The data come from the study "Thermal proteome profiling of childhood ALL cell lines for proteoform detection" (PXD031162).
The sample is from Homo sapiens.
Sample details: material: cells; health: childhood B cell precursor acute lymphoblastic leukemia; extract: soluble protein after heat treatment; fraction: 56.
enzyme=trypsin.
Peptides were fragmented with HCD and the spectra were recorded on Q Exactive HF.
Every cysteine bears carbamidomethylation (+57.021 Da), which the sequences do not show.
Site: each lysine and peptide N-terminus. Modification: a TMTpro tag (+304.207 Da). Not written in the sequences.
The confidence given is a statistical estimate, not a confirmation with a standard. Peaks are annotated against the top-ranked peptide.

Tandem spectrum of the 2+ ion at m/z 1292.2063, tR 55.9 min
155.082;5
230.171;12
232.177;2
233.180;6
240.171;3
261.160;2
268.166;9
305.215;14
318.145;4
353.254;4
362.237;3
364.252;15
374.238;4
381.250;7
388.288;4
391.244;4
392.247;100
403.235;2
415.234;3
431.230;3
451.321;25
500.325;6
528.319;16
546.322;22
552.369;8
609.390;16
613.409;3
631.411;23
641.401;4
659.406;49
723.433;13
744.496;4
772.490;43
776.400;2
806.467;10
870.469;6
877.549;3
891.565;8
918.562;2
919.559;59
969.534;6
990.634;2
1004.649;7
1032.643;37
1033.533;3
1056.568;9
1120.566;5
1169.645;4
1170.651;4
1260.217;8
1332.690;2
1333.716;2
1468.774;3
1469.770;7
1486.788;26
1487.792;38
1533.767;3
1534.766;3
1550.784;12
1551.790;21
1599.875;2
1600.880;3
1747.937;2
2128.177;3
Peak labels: no assignments
Top hit: unknown